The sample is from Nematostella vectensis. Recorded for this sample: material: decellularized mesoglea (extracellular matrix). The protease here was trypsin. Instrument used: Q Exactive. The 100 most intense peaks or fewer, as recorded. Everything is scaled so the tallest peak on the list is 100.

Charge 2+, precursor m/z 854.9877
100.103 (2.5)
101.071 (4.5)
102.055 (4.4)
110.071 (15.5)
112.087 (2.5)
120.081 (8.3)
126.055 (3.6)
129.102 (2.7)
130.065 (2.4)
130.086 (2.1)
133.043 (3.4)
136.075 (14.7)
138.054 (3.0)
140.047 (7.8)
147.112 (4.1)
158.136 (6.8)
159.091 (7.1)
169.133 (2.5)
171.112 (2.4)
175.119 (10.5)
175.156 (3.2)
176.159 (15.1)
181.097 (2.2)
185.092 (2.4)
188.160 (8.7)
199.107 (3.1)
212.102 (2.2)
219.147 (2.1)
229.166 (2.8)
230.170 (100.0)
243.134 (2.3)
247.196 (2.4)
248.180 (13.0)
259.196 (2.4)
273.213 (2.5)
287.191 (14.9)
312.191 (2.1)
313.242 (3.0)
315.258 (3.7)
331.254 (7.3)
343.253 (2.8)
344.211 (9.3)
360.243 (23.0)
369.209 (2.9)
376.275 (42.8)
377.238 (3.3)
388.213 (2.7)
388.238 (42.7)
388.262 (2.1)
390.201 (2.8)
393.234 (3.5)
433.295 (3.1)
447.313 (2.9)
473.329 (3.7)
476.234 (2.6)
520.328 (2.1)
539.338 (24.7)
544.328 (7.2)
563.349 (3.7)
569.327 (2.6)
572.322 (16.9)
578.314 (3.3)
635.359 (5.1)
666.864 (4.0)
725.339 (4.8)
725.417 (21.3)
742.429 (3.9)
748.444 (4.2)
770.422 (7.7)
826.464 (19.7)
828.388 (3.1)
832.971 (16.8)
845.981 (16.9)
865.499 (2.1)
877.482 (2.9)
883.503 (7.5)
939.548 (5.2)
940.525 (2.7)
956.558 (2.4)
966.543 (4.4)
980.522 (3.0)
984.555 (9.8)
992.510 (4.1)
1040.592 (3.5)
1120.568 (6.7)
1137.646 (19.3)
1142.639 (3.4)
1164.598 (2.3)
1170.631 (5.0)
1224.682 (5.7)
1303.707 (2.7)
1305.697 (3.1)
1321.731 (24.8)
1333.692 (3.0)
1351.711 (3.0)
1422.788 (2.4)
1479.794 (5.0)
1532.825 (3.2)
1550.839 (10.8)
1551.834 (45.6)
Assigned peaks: imm(Y) (136.075), imm(W) (159.091), int. TP-CO (171.112), int. TP-H2O (181.097), int. PS (185.092), int. TP (199.107), cleaved tag (230.170), a1 (259.196), b1 (287.191), int. PTL (312.191), a2 (360.243), y1 (376.275), b2 (388.238), y2 (539.338), a4 (544.328), y7 2+ (569.327), b4 (572.322), y3 (725.417), a6 (742.429), b6 (770.422), y4 (826.464), prec-H2O 2+ (845.981), b7-H2O (865.499), b7 (883.503), y5 (939.548), a8 (956.558), b8-H2O (966.543), b8 (984.555), y6 (1040.592), y7 (1137.646), a9 (1142.639), b9 (1170.631), y8 (1224.682), a10 (1305.697), y9 (1321.731), b10 (1333.692), y10 (1422.788)
Leading candidate: [TMT6plex]-GTPSPTLTWYK[TMT6plex] (99%)
Modifications: a TMT 6/10/11-plex tag on the N-terminus and a TMT 6/10/11-plex tag on K11 | Intensity explained: 59% | Backbone bonds with an ion: 10 of 10 | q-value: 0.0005 | Observed mass: 1707.961 Da | Stretches of unproven order: none